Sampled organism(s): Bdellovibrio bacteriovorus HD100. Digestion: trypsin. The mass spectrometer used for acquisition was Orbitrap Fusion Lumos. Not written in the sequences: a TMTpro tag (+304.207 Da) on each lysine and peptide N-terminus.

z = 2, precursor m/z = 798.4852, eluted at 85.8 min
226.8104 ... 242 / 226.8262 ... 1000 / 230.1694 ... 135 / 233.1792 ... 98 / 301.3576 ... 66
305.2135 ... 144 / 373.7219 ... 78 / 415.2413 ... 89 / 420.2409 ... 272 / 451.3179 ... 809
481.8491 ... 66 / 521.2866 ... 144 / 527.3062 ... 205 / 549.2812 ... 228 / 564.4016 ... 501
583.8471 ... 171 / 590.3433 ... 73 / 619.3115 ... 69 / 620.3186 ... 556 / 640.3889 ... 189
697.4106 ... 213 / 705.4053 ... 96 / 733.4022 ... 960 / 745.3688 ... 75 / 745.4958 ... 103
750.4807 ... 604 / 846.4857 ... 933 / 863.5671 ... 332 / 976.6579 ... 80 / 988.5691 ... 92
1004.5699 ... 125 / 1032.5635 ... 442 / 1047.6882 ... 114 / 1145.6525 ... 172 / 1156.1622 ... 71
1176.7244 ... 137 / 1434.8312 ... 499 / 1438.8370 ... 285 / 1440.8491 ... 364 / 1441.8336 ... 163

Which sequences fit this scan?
{"DEALLWLK": 0.99}

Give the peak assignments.
m/z 305.2135: whole tag
m/z 420.2409: b1
m/z 451.3179: y1
m/z 521.2866: a2
m/z 549.2812: b2
m/z 564.4016: y2
m/z 620.3186: b3
m/z 705.4053: a4
m/z 733.4022: b4
m/z 750.4807: y3
m/z 846.4857: b5
m/z 863.5671: y4
m/z 1004.5699: a6
m/z 1032.5635: b6
m/z 1047.6882: y6
m/z 1145.6525: b7
m/z 1176.7244: y7

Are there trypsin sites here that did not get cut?
Zero.

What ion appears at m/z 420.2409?
The peak at m/z 420.2409 comes from b1, that is, the first residue (D), charge 1+.